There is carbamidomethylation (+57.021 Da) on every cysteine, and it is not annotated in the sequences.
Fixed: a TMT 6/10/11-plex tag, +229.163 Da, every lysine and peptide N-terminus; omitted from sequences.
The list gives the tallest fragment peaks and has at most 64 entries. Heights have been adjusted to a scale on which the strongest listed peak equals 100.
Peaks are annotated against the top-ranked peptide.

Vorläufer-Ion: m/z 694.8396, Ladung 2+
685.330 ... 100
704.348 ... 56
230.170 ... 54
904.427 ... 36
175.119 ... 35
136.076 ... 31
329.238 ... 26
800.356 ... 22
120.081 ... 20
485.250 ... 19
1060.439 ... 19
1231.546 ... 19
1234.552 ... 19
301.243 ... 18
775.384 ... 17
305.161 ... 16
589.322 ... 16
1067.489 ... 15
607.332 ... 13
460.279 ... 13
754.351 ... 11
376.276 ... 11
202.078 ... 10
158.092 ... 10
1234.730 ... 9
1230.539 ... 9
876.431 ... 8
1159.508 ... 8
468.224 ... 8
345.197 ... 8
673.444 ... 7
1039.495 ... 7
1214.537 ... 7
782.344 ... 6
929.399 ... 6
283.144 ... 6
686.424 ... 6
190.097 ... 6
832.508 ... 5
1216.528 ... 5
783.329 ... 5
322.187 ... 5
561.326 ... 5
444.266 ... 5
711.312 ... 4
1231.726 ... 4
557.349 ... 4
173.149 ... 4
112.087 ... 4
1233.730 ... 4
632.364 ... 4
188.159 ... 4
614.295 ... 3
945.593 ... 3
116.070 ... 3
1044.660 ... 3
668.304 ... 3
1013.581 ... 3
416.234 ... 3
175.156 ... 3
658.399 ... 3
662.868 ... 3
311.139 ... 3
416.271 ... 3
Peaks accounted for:
m/z 175.12: y1
m/z 322.19: y2
m/z 485.25: y3
m/z 614.30: y4
m/z 685.33: y5
m/z 800.36: y6
m/z 929.40: y7
m/z 1060.44: y8
m/z 329.24: b1
m/z 460.28: b2
m/z 589.32: b3
m/z 704.35: b4
m/z 775.38: b5
m/z 904.43: b6
m/z 1067.49: b7
m/z 158.09: y1-NH3
m/z 305.16: y2-NH3
m/z 468.22: y3-NH3
m/z 668.30: y5-NH3
m/z 782.34: y6-H2O
m/z 783.33: y6-NH3
m/z 301.24: a1
m/z 561.33: a3
m/z 876.43: a6
m/z 1039.50: a7
m/z 283.14: int. YF-CO
m/z 311.14: int. YF
m/z 112.09: imm R-NH3
m/z 120.08: imm F
m/z 136.08: imm Y
m/z 230.17: tag ion
Top hit: VMEN[+0.9840]AEYFR
Confidence in the match: 0.99
Modified residues: deamidation on N4; Molecular formula: C59[13C]4H94N13[15N]O19S; Theoretical neutral mass: 1387.6645 Da; Error: +0.1 ppm; Explained intensity: 74%

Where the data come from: The material is from Chryseobacterium sp. P567. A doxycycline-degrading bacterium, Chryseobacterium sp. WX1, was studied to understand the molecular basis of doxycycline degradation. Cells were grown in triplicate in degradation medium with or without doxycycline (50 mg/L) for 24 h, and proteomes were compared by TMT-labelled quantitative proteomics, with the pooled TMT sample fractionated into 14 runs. Enzyme: trypsin. Spectra were acquired by HCD fragmentation; the instrument was Orbitrap Exploris 480.